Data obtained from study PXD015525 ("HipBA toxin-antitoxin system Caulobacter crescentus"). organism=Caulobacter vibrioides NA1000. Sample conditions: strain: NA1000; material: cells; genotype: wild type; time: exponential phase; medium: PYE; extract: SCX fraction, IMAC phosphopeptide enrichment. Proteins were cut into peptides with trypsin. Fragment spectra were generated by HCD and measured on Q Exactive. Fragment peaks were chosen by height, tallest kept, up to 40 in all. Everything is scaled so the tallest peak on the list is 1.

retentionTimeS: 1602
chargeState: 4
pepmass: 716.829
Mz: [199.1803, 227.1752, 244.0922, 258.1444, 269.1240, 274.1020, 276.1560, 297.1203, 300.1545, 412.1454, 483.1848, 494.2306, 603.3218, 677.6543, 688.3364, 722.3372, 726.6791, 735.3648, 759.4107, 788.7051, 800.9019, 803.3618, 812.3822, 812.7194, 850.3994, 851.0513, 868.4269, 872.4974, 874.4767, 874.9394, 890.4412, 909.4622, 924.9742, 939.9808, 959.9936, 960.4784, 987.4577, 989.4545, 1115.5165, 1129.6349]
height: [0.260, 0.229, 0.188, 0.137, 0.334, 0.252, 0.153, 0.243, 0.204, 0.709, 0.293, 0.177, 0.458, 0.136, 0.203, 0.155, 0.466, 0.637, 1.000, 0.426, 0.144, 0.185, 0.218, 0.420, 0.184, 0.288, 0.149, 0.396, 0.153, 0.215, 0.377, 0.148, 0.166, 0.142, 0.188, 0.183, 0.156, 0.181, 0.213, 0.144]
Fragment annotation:
412.15 b5-H2O
735.36 y6
726.68 y19^3+
788.71 y20^3+
812.72 y21^3+ isotope
483.18 b6-H2O
297.12 b4-H2O
812.38 y21^3+
1115.52 y10
688.34 y12^2+
244.09 b3
850.40 y7
494.23 y8^2+
987.46 y8
276.16 y2
258.14 y2-H2O
677.65 y18^3+
Sequences that fit:
* EGGADAWFTRPDADFLGAHDPAQYEK (0.90)
Elemental formula: C128H178N34O42
Cleavages seen: 11 of 25
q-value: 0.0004
Protein match: Isoleucine--tRNA ligase (ileS, Q9AAA5)
Position in protein: 542-567
Taxon: Caulobacter vibrioides
Precursor neutral mass: 2863.287 Da
Order taken from the database: E1-G3, A4-D5, T9-D14, F15-L16, G17-A18, P21-Y24, E25-K26